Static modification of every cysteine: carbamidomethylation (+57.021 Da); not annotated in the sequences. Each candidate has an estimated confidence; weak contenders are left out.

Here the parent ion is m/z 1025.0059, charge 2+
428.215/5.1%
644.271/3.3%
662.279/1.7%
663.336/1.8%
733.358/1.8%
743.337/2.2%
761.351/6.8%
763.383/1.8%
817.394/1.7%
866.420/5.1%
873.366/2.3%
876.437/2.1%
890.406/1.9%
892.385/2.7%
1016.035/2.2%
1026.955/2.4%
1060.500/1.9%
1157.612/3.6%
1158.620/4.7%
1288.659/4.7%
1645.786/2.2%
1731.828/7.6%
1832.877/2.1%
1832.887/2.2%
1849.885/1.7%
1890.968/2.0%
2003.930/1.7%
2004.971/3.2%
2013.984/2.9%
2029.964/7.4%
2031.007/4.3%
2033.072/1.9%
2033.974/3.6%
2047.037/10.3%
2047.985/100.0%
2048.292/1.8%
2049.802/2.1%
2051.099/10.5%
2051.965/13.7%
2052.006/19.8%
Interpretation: M(ox)QN(deam)GTLVMPAINVNDSVTK
Estimated probability: 70%
Close rivals: M(ox)Q(deam)NGTLVMPAINVNDSVTK 20%
The fragments leave the site open.
From protein: Adenosylhomocysteinase (ahcY, A0A3M7TG64)
Peak assignments for the leading candidate: y6 = 663.34, y8 = 876.44, y11 = 1157.61, y12 = 1288.66, b6 = 662.28, b7 = 761.35, b8 = 892.39, b10 = 1060.50, b6-H2O = 644.27, b7-H2O = 743.34, a7 = 733.36, y11 M+1 = 1158.62

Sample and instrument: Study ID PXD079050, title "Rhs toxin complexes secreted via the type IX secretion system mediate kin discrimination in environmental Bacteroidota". Species of origin: Chryseobacterium nematophagum. Conditions of this sample: material: culture supernatant (secreted proteins); time: overnight culture; extract: TCA precipitation. Peptides were generated by digestion with trypsin. Spectra from timsTOF HT.